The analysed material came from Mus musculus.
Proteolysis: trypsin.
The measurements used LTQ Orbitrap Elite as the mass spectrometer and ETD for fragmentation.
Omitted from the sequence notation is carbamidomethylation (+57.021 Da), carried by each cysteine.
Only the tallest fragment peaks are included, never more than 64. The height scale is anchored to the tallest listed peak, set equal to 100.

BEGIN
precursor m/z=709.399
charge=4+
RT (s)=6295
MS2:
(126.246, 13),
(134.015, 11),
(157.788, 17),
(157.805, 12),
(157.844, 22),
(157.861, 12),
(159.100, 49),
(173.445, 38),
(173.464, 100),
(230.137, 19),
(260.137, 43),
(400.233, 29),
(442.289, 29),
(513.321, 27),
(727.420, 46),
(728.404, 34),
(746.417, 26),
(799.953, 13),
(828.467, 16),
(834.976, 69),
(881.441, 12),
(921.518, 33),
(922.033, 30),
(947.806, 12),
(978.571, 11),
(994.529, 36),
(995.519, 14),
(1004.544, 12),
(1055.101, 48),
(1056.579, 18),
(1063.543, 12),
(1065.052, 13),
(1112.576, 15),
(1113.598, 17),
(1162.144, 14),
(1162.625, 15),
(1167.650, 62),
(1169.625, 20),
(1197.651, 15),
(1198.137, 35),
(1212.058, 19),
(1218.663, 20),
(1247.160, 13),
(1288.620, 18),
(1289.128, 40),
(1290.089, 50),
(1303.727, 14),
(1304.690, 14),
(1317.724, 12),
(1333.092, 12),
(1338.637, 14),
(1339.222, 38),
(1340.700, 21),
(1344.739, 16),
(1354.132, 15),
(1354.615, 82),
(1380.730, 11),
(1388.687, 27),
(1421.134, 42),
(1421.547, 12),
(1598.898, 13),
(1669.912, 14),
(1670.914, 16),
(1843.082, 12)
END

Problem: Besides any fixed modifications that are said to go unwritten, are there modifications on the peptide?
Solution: No modifications to list.

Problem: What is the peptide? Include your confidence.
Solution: WVPEPTGPLRPPRPAEPITDVAVIAR
Estimated confidence: 0.99

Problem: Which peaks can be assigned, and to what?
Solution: {"159.100": "z1", "230.137": "z2", "442.289": "z4", "513.321": "z5", "727.420": "z7", "828.467": "z8", "1167.650": "z11", "746.417": "z14++", "921.518": "z17++", "1218.663": "z23++", "400.233": "c3", "881.441": "c8", "994.529": "c9", "1344.739": "c12", "834.976": "c15++", "1004.544": "c18++", "1055.101": "c19++", "1112.576": "c20++", "1162.144": "c21++", "1197.651": "c22++", "1247.160": "c23++", "1303.727": "c24++", "1339.222": "c25++"}

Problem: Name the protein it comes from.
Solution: DENN domain-containing protein 4B (Dennd4b, Q3U1Y4), residues 30 to 55.

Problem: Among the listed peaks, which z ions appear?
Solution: z1, z2, z4, z5, z7, z8, z11, z14, z17 and z23.

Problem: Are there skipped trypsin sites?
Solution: No, none.

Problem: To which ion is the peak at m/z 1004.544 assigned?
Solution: m/z 1004.544 = c18++; the first 18 residues (WVPEPTGPLRPPRPAEPI), charge 2+.